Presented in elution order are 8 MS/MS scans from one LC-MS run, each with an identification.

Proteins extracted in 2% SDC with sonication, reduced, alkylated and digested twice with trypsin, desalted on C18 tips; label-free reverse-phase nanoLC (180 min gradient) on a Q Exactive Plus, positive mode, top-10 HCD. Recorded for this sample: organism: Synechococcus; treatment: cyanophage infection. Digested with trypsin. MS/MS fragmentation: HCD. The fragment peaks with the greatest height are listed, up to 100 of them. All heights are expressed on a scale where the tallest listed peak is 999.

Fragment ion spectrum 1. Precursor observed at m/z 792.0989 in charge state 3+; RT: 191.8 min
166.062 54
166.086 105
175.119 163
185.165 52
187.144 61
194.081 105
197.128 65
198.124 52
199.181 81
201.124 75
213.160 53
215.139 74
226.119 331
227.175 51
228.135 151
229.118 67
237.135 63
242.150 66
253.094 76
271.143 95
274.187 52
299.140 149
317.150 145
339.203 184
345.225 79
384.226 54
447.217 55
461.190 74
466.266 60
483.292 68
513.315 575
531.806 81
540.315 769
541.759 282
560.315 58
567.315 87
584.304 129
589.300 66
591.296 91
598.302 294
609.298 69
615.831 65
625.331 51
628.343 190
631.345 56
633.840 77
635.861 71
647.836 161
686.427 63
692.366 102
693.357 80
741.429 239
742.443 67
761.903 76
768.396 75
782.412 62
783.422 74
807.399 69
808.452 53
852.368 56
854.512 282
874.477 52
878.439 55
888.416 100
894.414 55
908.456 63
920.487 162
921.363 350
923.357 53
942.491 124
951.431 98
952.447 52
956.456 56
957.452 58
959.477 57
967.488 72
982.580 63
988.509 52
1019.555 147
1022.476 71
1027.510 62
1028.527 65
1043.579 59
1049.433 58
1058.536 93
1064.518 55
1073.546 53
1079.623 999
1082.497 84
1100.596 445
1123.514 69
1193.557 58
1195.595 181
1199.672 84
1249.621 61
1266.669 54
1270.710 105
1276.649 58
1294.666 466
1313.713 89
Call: VHKETSGLDDLVPQLIDPIAGR isolated at M+1
Probability: 99%
Formula: C104H173N29O34 | Calculated monoisotopic mass: 2372.2700 Da | Bonds covered: 10 of 21 | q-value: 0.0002
What each peak is:
m/z 175.12: y1
m/z 513.32: y5
m/z 628.34: y6
m/z 741.43: y7
m/z 854.51: y8
m/z 1079.62: y10
m/z 540.32: y10²⁺
m/z 237.14: b2
m/z 967.49: b9
m/z 541.76: b10²⁺
m/z 1195.60: b11
m/z 598.30: b11²⁺
m/z 1294.67: b12
m/z 647.84: b12²⁺
m/z 531.81: y10-NH3²⁺
m/z 589.30: b11-H2O²⁺
m/z 1276.65: b12-H2O
m/z 1266.67: a12
m/z 185.17: int(LV-CO)
m/z 197.13: int(VP)
m/z 198.12: int(PQ-CO)
m/z 199.18: int(LI-CO)
m/z 201.12: int(LD-CO)
m/z 213.16: int(LV)
m/z 226.12: int(PQ)
m/z 227.18: int(LI)
m/z 229.12: int(LD)
m/z 242.15: int(QL)
m/z 339.20: int(PQL)
m/z 567.32: int(PQLID)

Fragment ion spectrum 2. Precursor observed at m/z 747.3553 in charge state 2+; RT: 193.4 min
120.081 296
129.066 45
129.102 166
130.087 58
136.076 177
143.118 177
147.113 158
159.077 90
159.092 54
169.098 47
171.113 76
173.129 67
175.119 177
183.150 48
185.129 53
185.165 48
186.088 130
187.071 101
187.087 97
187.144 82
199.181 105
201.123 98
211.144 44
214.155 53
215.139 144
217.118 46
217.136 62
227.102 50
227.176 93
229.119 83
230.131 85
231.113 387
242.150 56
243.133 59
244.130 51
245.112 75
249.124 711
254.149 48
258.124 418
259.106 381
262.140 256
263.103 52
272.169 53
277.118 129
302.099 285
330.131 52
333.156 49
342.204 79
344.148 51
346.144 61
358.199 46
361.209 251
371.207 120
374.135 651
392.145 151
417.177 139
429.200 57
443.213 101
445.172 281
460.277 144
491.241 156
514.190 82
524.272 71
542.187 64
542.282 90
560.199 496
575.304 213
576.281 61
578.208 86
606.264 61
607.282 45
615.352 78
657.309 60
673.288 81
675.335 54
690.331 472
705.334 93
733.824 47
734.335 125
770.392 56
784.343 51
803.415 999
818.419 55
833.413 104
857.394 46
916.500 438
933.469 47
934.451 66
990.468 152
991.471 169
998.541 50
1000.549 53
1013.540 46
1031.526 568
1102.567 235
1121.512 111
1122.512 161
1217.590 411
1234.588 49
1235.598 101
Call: AWLMGDIVDGVC(+57.02)R isolated at M+2
Probability: 85%
Formula: C64H102N18O19S2 | Calculated monoisotopic mass: 1490.7010 Da | Bonds covered: 8 of 12 | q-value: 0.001
What each peak is:
m/z 175.12: y1
m/z 491.24: y4
m/z 606.26: y5
m/z 705.33: y6
m/z 818.42: y7
m/z 990.47: y9
m/z 1121.51: y10
m/z 1234.59: y11
m/z 258.12: b2
m/z 371.21: b3
m/z 230.13: a2
m/z 159.09: imm W
m/z 991.47: y9 isotope
m/z 1122.51: y10 isotope
m/z 1235.60: y11 isotope

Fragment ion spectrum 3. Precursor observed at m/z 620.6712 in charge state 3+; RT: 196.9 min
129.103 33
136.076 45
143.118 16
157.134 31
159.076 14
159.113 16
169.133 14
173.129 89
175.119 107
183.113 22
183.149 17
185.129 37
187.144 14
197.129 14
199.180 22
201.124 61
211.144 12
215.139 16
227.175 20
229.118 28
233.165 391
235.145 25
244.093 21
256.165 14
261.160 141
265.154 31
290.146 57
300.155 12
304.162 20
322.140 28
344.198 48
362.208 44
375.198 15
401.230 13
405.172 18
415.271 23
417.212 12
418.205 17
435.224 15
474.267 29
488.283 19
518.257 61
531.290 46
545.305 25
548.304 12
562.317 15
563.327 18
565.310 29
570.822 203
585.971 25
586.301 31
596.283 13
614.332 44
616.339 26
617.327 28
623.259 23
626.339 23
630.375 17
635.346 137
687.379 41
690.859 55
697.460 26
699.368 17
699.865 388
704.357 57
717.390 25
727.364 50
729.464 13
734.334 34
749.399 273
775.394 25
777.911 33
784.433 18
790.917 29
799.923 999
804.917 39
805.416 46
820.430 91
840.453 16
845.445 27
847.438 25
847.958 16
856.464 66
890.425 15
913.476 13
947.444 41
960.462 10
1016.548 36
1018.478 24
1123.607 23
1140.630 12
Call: FLTVEEPLEEVLRER isolated at M+1
Probability: 99%
Formula: C83H135N21O27 | Calculated monoisotopic mass: 1857.9836 Da | Bonds covered: 9 of 14 | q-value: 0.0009
What each peak is:
m/z 175.12: y1
m/z 304.16: y2
m/z 401.23: y6²⁺
m/z 1140.63: y9
m/z 570.82: y9²⁺
m/z 635.35: y10²⁺
m/z 699.87: y11²⁺
m/z 749.40: y12²⁺
m/z 799.92: y13²⁺
m/z 856.46: y14²⁺
m/z 261.16: b2
m/z 362.21: b3
m/z 784.43: y6-NH3
m/z 913.48: y7-NH3
m/z 1123.61: y9-NH3
m/z 626.34: y10-H2O²⁺
m/z 690.86: y11-H2O²⁺
m/z 790.92: y13-H2O²⁺
m/z 847.96: y14-NH3²⁺
m/z 344.20: b3-H2O
m/z 233.17: a2
m/z 614.33: precursor-H2O³⁺
m/z 173.13: int(TV-CO)
m/z 183.11: int(TV-H2O)
m/z 183.15: int(PL-CO)
m/z 187.14: int(LT-CO)
m/z 197.13: int(LT-H2O)
m/z 201.12: int(TV)
m/z 211.14: int(PL)
m/z 215.14: int(LT)
m/z 229.12: int(VE)

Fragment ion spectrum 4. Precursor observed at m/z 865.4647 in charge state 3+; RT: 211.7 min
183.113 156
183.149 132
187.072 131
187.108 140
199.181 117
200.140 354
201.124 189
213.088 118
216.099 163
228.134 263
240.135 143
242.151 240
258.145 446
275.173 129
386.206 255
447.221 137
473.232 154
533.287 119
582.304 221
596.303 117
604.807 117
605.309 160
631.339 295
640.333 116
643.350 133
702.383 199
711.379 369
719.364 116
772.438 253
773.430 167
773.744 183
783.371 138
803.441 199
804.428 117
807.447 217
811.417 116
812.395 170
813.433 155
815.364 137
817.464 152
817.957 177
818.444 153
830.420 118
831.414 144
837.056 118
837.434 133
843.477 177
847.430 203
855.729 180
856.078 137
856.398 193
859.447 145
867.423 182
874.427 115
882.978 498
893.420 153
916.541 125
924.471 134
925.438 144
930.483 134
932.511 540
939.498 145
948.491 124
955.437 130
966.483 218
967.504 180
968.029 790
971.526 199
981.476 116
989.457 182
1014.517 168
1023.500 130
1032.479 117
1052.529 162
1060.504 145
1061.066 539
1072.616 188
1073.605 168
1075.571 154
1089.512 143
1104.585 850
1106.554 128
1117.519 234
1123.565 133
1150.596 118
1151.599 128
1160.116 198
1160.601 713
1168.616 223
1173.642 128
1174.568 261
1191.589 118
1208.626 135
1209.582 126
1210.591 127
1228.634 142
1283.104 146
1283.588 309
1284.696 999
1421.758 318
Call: SGIQSWAVMLVHPDGVITATQQVR isolated at M+1
Probability: 90%
Formula: C114H185N33O34S | Calculated monoisotopic mass: 2592.3482 Da | Bonds covered: 13 of 23 | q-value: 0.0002
What each peak is:
m/z 702.38: y6
m/z 803.44: y7
m/z 1072.62: y10
m/z 1284.70: y12
m/z 1421.76: y13
m/z 711.38: y13²⁺
m/z 817.46: y15²⁺
m/z 882.98: y16²⁺
m/z 932.51: y17²⁺
m/z 968.03: y18²⁺
m/z 1061.07: y19²⁺
m/z 1104.59: y20²⁺
m/z 1168.62: y21²⁺
m/z 258.15: b3
m/z 386.21: b4
m/z 473.23: b5
m/z 1160.60: b22²⁺
m/z 1160.12: y21-NH3²⁺
m/z 240.14: b3-H2O
m/z 811.42: b8-H2O
m/z 812.40: b8-NH3
m/z 830.42: b16-H2O²⁺
m/z 1151.60: b22-H2O²⁺
m/z 859.45: precursor-NH3³⁺
m/z 200.14: int(QV-CO)
m/z 213.09: int(PD)
m/z 216.10: int(QS)
m/z 228.13: int(QV)
m/z 242.15: int(IQ)

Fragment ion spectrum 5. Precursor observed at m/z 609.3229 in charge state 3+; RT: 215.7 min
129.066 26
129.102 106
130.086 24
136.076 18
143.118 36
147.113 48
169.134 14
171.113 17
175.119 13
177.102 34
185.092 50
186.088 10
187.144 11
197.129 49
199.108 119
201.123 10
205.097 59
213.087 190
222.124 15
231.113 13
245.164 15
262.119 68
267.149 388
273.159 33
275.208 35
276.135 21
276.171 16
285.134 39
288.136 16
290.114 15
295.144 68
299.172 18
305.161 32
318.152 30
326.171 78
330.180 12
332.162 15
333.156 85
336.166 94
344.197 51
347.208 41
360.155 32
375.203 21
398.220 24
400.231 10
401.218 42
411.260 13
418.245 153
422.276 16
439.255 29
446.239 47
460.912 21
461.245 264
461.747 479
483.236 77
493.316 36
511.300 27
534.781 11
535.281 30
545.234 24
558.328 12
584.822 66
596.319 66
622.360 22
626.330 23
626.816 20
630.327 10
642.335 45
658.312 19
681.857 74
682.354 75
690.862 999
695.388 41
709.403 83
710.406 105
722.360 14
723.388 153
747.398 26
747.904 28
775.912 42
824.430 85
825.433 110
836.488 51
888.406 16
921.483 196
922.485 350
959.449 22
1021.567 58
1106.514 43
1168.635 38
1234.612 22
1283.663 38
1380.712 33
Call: AGFGLPN(+0.98)FGQLTEAFKK
Probability: 99%
Formula: C86H128N20O24 | Calculated monoisotopic mass: 1824.9410 Da | Bonds covered: 13 of 16 | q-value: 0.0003
What each peak is:
m/z 147.11: y1
m/z 275.21: y2
m/z 422.28: y3
m/z 493.32: y4
m/z 622.36: y5
m/z 836.49: y7
m/z 1021.57: y9
m/z 1168.64: y10
m/z 584.82: y10²⁺
m/z 1283.66: y11
m/z 642.34: y11²⁺
m/z 1380.71: y12
m/z 690.86: y12²⁺
m/z 747.40: y13²⁺
m/z 775.91: y14²⁺
m/z 129.07: b2
m/z 276.14: b3
m/z 333.16: b4
m/z 446.24: b5
m/z 129.10: y1-H2O
m/z 130.09: y1-NH3
m/z 681.86: y12-H2O²⁺
m/z 682.35: y12-NH3²⁺
m/z 305.16: a4
m/z 418.25: a5
m/z 262.12: int(GFG)
m/z 299.17: int(GQL)
m/z 326.17: int(LPN(+0.98))
m/z 347.21: int(AFK)
m/z 360.16: int(PN(+0.98)F)
m/z 375.20: int(GFGL)
m/z 545.23: int(PN(+0.98)FGQ)
m/z 747.90: y13²⁺ isotope

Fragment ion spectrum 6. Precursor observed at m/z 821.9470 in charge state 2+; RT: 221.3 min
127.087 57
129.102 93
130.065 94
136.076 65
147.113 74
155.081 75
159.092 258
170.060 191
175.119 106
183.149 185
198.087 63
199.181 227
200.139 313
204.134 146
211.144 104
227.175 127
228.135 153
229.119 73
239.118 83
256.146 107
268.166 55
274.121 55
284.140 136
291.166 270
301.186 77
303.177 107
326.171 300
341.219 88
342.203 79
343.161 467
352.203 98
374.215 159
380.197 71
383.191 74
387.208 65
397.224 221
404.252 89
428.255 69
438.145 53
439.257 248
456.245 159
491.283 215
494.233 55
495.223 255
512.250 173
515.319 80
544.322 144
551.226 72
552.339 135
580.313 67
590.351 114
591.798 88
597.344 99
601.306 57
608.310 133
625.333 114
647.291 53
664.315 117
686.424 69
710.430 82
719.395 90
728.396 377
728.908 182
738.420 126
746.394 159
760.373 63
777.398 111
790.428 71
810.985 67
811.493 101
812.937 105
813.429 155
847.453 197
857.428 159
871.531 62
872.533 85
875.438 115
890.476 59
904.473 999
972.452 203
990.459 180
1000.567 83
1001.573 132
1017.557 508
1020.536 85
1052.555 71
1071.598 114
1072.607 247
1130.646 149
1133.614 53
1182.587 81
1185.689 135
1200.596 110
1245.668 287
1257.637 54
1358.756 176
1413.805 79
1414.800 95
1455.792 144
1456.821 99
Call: WPLDLLGGAEVSLSGK isolated at M+1
Probability: 99%
Formula: C75H120N18O23 | Calculated monoisotopic mass: 1640.8774 Da | Bonds covered: 15 of 15 | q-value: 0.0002
What each peak is:
m/z 147.11: y1
m/z 204.13: y2
m/z 291.17: y3
m/z 404.25: y4
m/z 491.28: y5
m/z 590.35: y6
m/z 719.40: y7
m/z 790.43: y8
m/z 847.45: y9
m/z 904.47: y10
m/z 1017.56: y11
m/z 1130.65: y12
m/z 1245.67: y13
m/z 1358.76: y14
m/z 1455.79: y15
m/z 284.14: b2
m/z 397.22: b3
m/z 512.25: b4
m/z 625.33: b5
m/z 738.42: b6
m/z 129.10: y1-H2O
m/z 387.21: y8-NH3²⁺
m/z 256.15: a2
m/z 597.34: a5
m/z 812.94: precursor-NH3²⁺
m/z 228.14: int(LGG)
m/z 326.17: int(PLD)
m/z 341.22: int(LLGG)
m/z 342.20: int(LDL)
m/z 439.26: int(PLDL)
m/z 552.34: int(PLDLL)
m/z 159.09: imm W

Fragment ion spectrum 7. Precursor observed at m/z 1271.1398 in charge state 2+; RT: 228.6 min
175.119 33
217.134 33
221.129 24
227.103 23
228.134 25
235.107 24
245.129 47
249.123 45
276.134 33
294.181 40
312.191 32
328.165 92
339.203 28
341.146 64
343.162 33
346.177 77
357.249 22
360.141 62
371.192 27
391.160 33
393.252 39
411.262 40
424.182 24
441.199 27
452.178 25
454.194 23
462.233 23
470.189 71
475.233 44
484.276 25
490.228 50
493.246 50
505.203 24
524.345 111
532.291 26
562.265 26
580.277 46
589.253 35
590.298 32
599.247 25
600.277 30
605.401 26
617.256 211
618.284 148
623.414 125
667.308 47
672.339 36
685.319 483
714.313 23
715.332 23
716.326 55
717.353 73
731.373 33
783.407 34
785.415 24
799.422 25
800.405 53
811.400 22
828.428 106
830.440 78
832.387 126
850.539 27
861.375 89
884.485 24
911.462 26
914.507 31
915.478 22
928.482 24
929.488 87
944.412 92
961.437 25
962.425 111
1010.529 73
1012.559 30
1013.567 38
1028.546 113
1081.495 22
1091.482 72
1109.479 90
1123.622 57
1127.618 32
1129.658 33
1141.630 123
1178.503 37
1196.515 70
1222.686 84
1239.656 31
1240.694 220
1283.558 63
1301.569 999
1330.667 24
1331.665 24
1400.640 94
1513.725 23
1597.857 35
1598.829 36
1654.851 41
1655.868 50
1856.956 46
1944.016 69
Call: GGIDFQPITVLVPGGEEFPFTFSS
Probability: 99%
Formula: C120H173N25O36 | Calculated monoisotopic mass: 2540.2475 Da | Bonds covered: 14 of 23 | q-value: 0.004
What each peak is:
m/z 441.20: y4
m/z 685.32: y6
m/z 832.39: y7
m/z 961.44: y8
m/z 1301.57: y12
m/z 1400.64: y13
m/z 1513.73: y14
m/z 228.13: b3
m/z 343.16: b4
m/z 490.23: b5
m/z 618.28: b6
m/z 715.33: b7
m/z 828.43: b8
m/z 929.49: b9
m/z 1028.55: b10
m/z 1141.63: b11
m/z 1240.69: b12
m/z 1856.96: b18
m/z 667.31: y6-H2O
m/z 1283.56: y12-H2O
m/z 600.28: b6-H2O
m/z 811.40: b8-NH3
m/z 911.46: b9-H2O
m/z 1010.53: b10-H2O
m/z 1123.62: b11-H2O
m/z 1222.69: b12-H2O
m/z 462.23: a5
m/z 590.30: a6
m/z 217.13: int(FP-CO)
m/z 221.13: int(FT-CO)
m/z 235.11: int(FS)
m/z 245.13: int(FP)
m/z 249.12: int(FT)
m/z 276.13: int(FQ)
m/z 294.18: int(PIT-H2O)
m/z 312.19: int(PIT)
m/z 328.17: int(PFT-H2O)
m/z 339.20: int(QPI)
m/z 341.15: int(PGGE)
m/z 346.18: int(PFT)
m/z 391.16: int(DFQ)
m/z 411.26: int(PITV)
m/z 470.19: int(PGGEE)
m/z 493.25: int(FPFT)
m/z 524.35: int(PITVL)
m/z 580.28: int(PFTFS)
m/z 617.26: int(PGGEEF)
m/z 623.41: int(PITVLV)

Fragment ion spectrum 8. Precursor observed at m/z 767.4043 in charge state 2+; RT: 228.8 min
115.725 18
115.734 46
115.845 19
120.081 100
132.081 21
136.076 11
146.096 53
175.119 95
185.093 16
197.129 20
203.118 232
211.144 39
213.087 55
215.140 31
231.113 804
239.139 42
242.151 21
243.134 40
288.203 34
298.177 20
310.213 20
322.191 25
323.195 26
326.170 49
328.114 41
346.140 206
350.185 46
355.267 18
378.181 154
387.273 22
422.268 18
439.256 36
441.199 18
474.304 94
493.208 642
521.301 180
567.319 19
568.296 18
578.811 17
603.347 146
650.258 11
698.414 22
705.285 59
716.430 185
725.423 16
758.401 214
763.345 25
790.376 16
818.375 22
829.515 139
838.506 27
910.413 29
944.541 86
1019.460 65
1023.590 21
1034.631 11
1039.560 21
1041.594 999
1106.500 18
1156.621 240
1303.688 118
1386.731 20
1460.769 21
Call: (+26.02)-FGFDPDLLESVLR
Probability: 90%
Calculated monoisotopic mass: 1532.7875 Da | Bonds covered: 11 of 12 | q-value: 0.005
What each peak is:
m/z 175.12: y1
m/z 288.20: y2
m/z 387.27: y3
m/z 474.30: y4
m/z 603.35: y5
m/z 716.43: y6
m/z 829.52: y7
m/z 944.54: y8
m/z 1041.59: y9
m/z 521.30: y9²⁺
m/z 1156.62: y10
m/z 578.81: y10²⁺
m/z 1303.69: y11
m/z 231.11: b2
m/z 378.18: b3
m/z 493.21: b4
m/z 705.29: b6
m/z 818.38: b7
m/z 698.41: y6-H2O
m/z 1023.59: y9-H2O
m/z 146.10: a1
m/z 203.12: a2
m/z 350.19: a3
m/z 790.38: a7
m/z 758.40: precursor-H2O²⁺
m/z 185.09: int(DP-CO)
m/z 213.09: int(DP)
m/z 215.14: int(LE-CO)
m/z 243.13: int(LE)
m/z 326.17: int(PDL)
m/z 328.11: int(DPD)
m/z 439.26: int(PDLL)
m/z 441.20: int(DPDL)
m/z 568.30: int(PDLLE)
m/z 120.08: imm F